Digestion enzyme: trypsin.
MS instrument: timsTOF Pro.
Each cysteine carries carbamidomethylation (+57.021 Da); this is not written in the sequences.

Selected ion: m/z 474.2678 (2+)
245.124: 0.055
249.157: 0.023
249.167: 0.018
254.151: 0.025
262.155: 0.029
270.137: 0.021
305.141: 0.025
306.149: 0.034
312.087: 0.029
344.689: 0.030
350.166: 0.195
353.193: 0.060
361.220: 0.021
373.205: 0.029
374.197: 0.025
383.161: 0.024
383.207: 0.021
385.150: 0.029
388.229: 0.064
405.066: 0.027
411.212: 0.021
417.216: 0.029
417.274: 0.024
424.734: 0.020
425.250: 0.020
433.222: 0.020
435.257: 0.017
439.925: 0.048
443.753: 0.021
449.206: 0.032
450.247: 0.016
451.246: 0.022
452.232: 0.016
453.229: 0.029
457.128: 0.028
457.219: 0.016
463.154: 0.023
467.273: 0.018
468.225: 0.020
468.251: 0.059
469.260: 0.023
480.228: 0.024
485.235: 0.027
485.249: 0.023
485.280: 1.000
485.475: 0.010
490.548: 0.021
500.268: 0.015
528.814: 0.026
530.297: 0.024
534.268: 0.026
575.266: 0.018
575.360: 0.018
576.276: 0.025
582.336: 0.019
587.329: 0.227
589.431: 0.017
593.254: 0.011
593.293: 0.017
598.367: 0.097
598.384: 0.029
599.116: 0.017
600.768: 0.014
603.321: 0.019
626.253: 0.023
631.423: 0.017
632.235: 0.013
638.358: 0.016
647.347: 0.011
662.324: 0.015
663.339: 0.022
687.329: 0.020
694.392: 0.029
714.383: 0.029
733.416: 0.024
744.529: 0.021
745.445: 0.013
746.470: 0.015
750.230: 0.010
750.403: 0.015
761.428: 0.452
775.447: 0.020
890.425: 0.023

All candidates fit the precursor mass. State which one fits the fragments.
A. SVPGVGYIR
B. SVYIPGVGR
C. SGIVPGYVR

Answer: B, SVYIPGVGR. b and y ions with a match: 1 for A, 5 for B and 0 for C.

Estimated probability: 98%
Peak identities: 388.229 y4 | 485.280 y5 | 598.367 y6 | 761.428 y7 | 350.166 b3 | 468.251 y5-17 | 254.151 internal PGV